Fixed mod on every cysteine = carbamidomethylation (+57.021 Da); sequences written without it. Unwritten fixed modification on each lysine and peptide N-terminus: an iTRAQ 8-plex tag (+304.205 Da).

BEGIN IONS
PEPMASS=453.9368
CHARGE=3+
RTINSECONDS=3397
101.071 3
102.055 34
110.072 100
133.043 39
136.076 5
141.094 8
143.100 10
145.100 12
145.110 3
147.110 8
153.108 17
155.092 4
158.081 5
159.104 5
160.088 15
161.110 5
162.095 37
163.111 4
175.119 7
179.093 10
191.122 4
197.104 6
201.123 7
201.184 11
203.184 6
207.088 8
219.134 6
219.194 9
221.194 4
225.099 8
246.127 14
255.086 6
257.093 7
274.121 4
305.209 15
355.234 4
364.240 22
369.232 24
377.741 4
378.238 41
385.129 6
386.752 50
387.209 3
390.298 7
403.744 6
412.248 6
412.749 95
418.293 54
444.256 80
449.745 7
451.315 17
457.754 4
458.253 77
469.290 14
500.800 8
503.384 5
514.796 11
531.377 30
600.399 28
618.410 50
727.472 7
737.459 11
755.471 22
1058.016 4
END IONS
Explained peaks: 102.055 (y1-H2O), 110.072 (immonium H), 133.043 (immonium C(cam)), 197.104 (internal-SH-CO), 201.123 (y2-H2O), 207.088 (internal-SH-H2O), 219.134 (y2), 225.099 (internal-SH), 246.127 (internal-CL-CO), 274.121 (internal-CL), 305.209 (whole tag), 369.232 (b4-H2O^2), 378.238 (b4^2), 385.129 (internal-SHC), 390.298 (a1), 418.293 (b1), 458.253 (b5^2), 503.384 (a2), 514.796 (b6^2), 531.377 (b2), 600.399 (b3-H2O), 618.410 (b3), 727.472 (a4), 737.459 (b4-H2O), 755.471 (b4)
Hits:
* LLSHCLLVT (0.99)
Modified residues: only the fixed ones; Formula: C54[13C]7H106N15[15N]O16S; Theoretical neutral mass: 1358.7899 Da; Precursor mass error: -0.9 ppm; Matched intensity: 54%; Cleavages seen: 7 of 8; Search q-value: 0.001; Measured neutral mass: 1358.789 Da; Residues whose order the peaks leave open: V8-T9

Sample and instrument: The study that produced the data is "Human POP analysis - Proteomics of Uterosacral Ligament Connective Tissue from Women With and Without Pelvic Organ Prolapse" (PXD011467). Source organism: Homo sapiens. The proteins had been digested by trypsin. The measurements were made on Q Exactive.